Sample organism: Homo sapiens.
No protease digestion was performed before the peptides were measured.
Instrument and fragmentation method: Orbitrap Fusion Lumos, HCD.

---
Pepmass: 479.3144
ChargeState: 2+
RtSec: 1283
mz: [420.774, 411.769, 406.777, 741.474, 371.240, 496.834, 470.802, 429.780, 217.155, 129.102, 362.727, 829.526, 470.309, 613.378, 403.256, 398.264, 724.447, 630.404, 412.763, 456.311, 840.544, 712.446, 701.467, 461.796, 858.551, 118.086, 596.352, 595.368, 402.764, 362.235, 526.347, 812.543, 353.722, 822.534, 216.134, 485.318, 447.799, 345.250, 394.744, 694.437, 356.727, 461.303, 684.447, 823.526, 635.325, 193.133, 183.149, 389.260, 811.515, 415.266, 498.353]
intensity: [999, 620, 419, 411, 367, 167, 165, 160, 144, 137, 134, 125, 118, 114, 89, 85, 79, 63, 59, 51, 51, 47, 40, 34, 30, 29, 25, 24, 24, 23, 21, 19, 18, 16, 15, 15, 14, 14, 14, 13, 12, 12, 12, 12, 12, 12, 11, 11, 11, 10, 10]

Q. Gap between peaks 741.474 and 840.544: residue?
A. The gap amounts to 99.070; the matching residue is valine (V) at residue mass 99.068.

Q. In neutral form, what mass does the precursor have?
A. From (m/z − 1.00728) × 2 we get 956.614 Da.

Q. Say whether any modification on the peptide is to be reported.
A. Nope.

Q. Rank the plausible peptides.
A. KQRLSKVV [99%]

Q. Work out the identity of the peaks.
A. 118.09 is y1+, 216.13 is int SK, 217.16 is y2+, 345.25 is y3+, 362.24 is b6-H2O++, 362.73 is b6-NH3++, 371.24 is b6++, 411.77 is b7-H2O++, 415.27 is y7++, 420.77 is b7++, 470.31 is precursor-H2O++, 470.80 is precursor-NH3++, 485.32 is int RLSK, 498.35 is a4+, 526.35 is b4+, 595.37 is b5-H2O+, 596.35 is b5-NH3+, 613.38 is b5+, 684.45 is y6-NH3+, 701.47 is y6+, 724.45 is b6-NH3+, 741.47 is b6+, 811.52 is y7-H2O+, 812.54 is a7+, 822.53 is b7-H2O+, 829.53 is y7+, 840.54 is b7+

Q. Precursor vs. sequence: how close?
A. The error is +1.2 ppm relative to the theoretical m/z of 479.3138.

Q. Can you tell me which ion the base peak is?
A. You are looking at b7++ at m/z 420.774, which corresponds to the first 7 residues (KQRLSKV), charge 2+.

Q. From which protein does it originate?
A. V-type proton ATPase subunit E 1 (ATP6V1E1, P36543), residues 99 to 106.